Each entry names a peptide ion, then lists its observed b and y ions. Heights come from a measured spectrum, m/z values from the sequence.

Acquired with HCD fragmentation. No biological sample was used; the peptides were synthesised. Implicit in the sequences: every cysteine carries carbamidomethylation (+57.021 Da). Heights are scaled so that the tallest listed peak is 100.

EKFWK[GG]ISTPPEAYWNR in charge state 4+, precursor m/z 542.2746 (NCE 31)
(175.119) 10 (y(1))
(238.124) 4 (y(3)²⁺)
(258.145) 2 (b(2))
(289.162) 24 (y(2))
(319.656) 20 (y(4)²⁺)
(355.174) 3 (y(5)²⁺)
(405.213) 8 (b(3))
(411.221) 3 (b(9)³⁺)
(417.219) 2 (b(5)²⁺)
(468.222) 4 (y(7)²⁺)
(475.241) 100 (y(3))
(516.749) 34 (y(8)²⁺)
(567.801) 9 (b(8)²⁺)
(591.293) 6 (b(4))
(616.327) 5 (b(9)²⁺)
(638.305) 55 (y(4))
(664.854) 2 (b(10)²⁺)
(667.330) 2 (y(11)²⁺)
(709.342) 53 (y(5))
(729.375) 6 (b(11)²⁺)
(764.893) 7 (b(12)²⁺)
(833.430) 6 (b(5))
(838.384) 15 (y(6))
(935.437) 15 (y(7))
(946.515) 4 (b(6))
(1134.594) 6 (b(8))

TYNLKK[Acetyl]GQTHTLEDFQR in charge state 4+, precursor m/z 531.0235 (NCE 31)
(175.119) 11 (y(1))
(265.118) 13 (b(2))
(303.178) 4 (y(2))
(450.246) 20 (y(3))
(523.257) 11 (y(8)²⁺)
(543.950) 16 (y(13)³⁺)
(565.273) 19 (y(4))
(581.644) 16 (y(14)³⁺)
(619.659) 100 (y(15)³⁺)
(657.844) 5 (b(11)²⁺)
(666.321) 23 (y(11)²⁺)
(674.013) 42 (y(16)³⁺)
(694.315) 25 (y(5))
(751.373) 48 (y(12)²⁺)
(807.400) 30 (y(6))
(815.421) 46 (y(13)²⁺)
(871.963) 13 (y(14)²⁺)
(908.447) 29 (y(7))
(1045.506) 3 (y(8))

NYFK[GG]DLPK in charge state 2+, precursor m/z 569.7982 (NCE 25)
(147.113) 8 (y(1))
(244.166) 41 (y(2))
(278.114) 25 (b(2))
(357.250) 8 (y(3))
(425.182) 10 (b(3))
(431.245) 8 (y(6)²⁺)
(472.277) 10 (y(4))
(512.777) 39 (y(7)²⁺)
(714.414) 25 (y(5))
(782.347) 5 (b(5))
(861.483) 100 (y(6))
(895.431) 15 (b(6))

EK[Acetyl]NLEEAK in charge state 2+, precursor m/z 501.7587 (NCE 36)
(147.113) 69 (y(1))
(218.150) 100 (y(2))
(300.155) 20 (b(2))
(347.193) 62 (y(3))
(414.198) 11 (b(3))
(437.237) 4 (y(7)²⁺)
(476.235) 65 (y(4))
(527.282) 5 (b(4))
(589.319) 44 (y(5))
(656.325) 1 (b(5))
(703.362) 87 (y(6))
(873.468) 6 (y(7))

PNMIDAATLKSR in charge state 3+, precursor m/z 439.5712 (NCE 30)
(175.119) 25 (y(1))
(195.627) 4 (y(3)²⁺)
(212.103) 74 (b(2))
(252.169) 10 (y(4)²⁺)
(262.151) 32 (y(2))
(302.692) 28 (y(5)²⁺)
(338.211) 20 (y(6)²⁺)
(343.143) 31 (b(3))
(373.730) 39 (y(7)²⁺)
(390.246) 72 (y(3))
(431.243) 61 (y(8)²⁺)
(456.228) 6 (b(4))
(487.785) 51 (y(9)²⁺)
(503.330) 55 (y(4))
(553.305) 41 (y(10)²⁺)
(571.254) 23 (b(5))
(604.378) 75 (y(5))
(610.327) 37 (y(11)²⁺)
(675.415) 42 (y(6))
(713.329) 6 (b(7))
(746.452) 37 (y(7))
(814.376) 2 (b(8))
(861.479) 100 (y(8))
(974.563) 33 (y(9))

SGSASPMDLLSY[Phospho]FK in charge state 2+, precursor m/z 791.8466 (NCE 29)
(145.061) 2 (b(2))
(147.113) 4 (y(1))
(232.093) 16 (b(3))
(294.181) 4 (y(2))
(303.130) 8 (b(4))
(390.162) 14 (b(5))
(537.211) 10 (y(3))
(597.269) 34 (y(9)²⁺)
(624.243) 24 (y(4))
(640.785) 6 (y(10)²⁺)
(737.327) 15 (y(5))
(850.411) 13 (y(6))
(965.438) 15 (y(7))
(1096.479) 12 (y(8))
(1193.531) 100 (y(9))
(1280.563) 27 (y(10))
(1351.600) 2 (y(11))

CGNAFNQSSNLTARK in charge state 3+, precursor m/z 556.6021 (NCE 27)
(147.113) 3 (y(1))
(218.059) 24 (b(2))
(294.695) 2 (y(5)²⁺)
(303.214) 1 (y(2))
(332.102) 31 (b(3))
(351.716) 6 (y(6)²⁺)
(374.251) 8 (y(3))
(395.233) 9 (y(7)²⁺)
(403.139) 23 (b(4))
(438.749) 14 (y(8)²⁺)
(475.299) 28 (y(4))
(502.778) 14 (y(9)²⁺)
(550.208) 10 (b(5))
(559.799) 51 (y(10)²⁺)
(588.383) 14 (y(5))
(633.333) 100 (y(11)²⁺)
(664.251) 6 (b(6))
(668.852) 68 (y(12)²⁺)
(702.426) 21 (y(6))
(725.873) 75 (y(13)²⁺)
(754.384) 55 (y(14)²⁺)
(761.347) 2 (b(14)²⁺)
(789.458) 32 (y(7))
(792.309) 3 (b(7))
(876.490) 29 (y(8))
(1004.548) 7 (y(9))
(1118.591) 5 (y(10))

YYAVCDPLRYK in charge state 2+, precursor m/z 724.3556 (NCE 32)
(147.113) 3 (y(1))
(310.176) 6 (y(2))
(327.134) 69 (b(2))
(398.171) 59 (b(3))
(466.277) 4 (y(3))
(476.239) 9 (y(7)²⁺)
(497.239) 4 (b(4))
(525.774) 9 (y(8)²⁺)
(561.292) 20 (y(9)²⁺)
(579.361) 2 (y(4))
(642.824) 13 (y(10)²⁺)
(676.414) 100 (y(5))
(772.297) 3 (b(6))
(791.441) 14 (y(6))
(951.472) 52 (y(7))
(1050.540) 26 (y(8))
(1121.577) 45 (y(9))
(1138.535) 3 (b(9))
(1284.641) 4 (y(10))

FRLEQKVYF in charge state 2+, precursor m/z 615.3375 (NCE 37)
(166.086) 25 (y(1))
(304.177) 15 (b(2))
(329.150) 35 (y(2))
(401.732) 7 (b(6)²⁺)
(417.261) 5 (b(3))
(451.266) 47 (b(7)²⁺)
(532.798) 11 (b(8)²⁺)
(546.303) 45 (b(4))
(674.362) 61 (b(5))
(802.457) 100 (b(6))
(901.525) 21 (b(7))
(1082.599) 4 (y(8))